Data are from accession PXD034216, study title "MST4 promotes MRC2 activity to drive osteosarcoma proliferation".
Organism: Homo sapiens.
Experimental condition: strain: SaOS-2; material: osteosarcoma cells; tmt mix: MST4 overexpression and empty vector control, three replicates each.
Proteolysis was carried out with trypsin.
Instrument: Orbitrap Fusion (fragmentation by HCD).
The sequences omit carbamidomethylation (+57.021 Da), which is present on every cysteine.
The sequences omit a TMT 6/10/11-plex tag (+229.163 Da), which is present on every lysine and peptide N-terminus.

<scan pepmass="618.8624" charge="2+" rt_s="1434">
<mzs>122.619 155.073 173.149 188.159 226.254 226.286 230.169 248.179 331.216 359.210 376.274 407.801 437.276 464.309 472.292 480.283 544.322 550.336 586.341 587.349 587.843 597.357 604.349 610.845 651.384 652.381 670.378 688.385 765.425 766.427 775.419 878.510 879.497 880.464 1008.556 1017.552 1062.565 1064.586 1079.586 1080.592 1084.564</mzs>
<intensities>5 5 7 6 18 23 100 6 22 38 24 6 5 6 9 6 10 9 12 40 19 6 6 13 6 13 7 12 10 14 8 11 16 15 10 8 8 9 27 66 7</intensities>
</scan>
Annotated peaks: {"376.27": "y1", "550.34": "y3", "651.38": "y4", "765.43": "y5", "878.51": "y6", "359.21": "b1", "472.29": "b2", "586.34": "b3", "331.22": "a1", "230.17": "tag ion"}
ID: ELNTSSK
Confidence: very strong
Mods: only the fixed ones
Mass error: -2.0 ppm
Source protein: Gamma-taxilin (TXLNG, Q9NUQ3)
Organism: Homo sapiens
Precursor neutral mass: 1235.710 Da